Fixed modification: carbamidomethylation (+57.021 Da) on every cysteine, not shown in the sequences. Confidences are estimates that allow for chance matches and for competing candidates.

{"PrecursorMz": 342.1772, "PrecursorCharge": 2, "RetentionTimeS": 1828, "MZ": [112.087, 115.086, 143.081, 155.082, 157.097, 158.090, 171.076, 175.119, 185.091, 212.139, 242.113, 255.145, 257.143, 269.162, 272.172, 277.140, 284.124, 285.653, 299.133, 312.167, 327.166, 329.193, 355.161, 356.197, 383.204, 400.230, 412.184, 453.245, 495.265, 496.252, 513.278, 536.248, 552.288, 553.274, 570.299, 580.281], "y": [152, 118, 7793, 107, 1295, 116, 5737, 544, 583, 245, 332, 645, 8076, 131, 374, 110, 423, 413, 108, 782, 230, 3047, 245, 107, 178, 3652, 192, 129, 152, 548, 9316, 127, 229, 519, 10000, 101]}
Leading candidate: [+42.0106]-AGPGSPR
Reliability: 60%
Next best: [+42.0106]-AGPSGPR - 35%
Precursor neutral mass: 682.340 Da
Labelled peaks (best match): 570.299 = y6, 513.278 = y5, 257.143 = y5^2+, 143.081 = a2, 171.076 = b2, 157.097 = int(SP-CO), 255.145 = y2-NH3, 185.091 = int(SP), 496.252 = y5-NH3, 175.119 = y1, 553.274 = y6-NH3, 285.653 = y6^2+, 272.172 = y2, 242.113 = int(PGS), 552.288 = y6-H2O, 412.184 = b5, 495.265 = y5-H2O, 112.087 = imm. R-NH3, 158.090 = y1-NH3, 277.140 = y6-NH3^2+, 299.133 = int(GPGS), 155.082 = int(GP)

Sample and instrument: This one is from Homo sapiens. Sample conditions: material: intervertebral disc; clinical group: degenerative disc disease. The digestion used trypsin. The measurements used Q Exactive HF as the mass spectrometer and HCD for fragmentation.